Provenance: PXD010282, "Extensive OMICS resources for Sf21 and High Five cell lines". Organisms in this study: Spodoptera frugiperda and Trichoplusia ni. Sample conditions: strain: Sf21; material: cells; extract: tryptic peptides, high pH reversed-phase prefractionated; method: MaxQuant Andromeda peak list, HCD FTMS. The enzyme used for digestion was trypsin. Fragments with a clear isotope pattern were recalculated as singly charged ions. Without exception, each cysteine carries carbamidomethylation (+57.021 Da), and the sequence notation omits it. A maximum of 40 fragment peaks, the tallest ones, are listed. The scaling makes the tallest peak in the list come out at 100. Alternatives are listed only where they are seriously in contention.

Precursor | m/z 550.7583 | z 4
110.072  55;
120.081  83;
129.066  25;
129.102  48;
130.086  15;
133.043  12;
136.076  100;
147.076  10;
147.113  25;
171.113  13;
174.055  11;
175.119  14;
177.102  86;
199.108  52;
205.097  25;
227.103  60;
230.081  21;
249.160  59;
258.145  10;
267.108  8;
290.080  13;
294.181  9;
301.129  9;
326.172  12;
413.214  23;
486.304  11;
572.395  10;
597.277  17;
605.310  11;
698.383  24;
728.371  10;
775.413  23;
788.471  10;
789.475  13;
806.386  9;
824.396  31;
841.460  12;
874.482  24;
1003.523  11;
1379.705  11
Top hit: GFECPTEGSSGHLLLW[Oxidation]HEK
Confidence: possible
Marked peaks:
110.072  55 H immonium;
120.081  83 F immonium;
129.066  25 unassigned;
129.102  48 y1-H2O+;
130.086  15 y1-NH3+;
133.043  12 C(cam) immonium;
136.076  100 unassigned;
147.076  10 unassigned;
147.113  25 y1+;
171.113  13 unassigned;
174.055  11 unassigned;
175.119  14 unassigned;
177.102  86 a2+;
199.108  52 unassigned;
205.097  25 b2+;
227.103  60 unassigned;
230.081  21 unassigned;
249.160  59 unassigned;
258.145  10 y2-H2O+;
267.108  8 unassigned;
290.080  13 unassigned;
294.181  9 unassigned;
301.129  9 unassigned;
326.172  12 unassigned;
413.214  23 y3+;
486.304  11 unassigned;
572.395  10 unassigned;
597.277  17 y4-H2O+;
605.310  11 unassigned;
698.383  24 unassigned;
728.371  10 y5+;
775.413  23 unassigned;
788.471  10 unassigned;
789.475  13 unassigned;
806.386  9 unassigned;
824.396  31 unassigned;
841.460  12 y6+;
874.482  24 unassigned;
1003.523  11 unassigned;
1379.705  11 y12+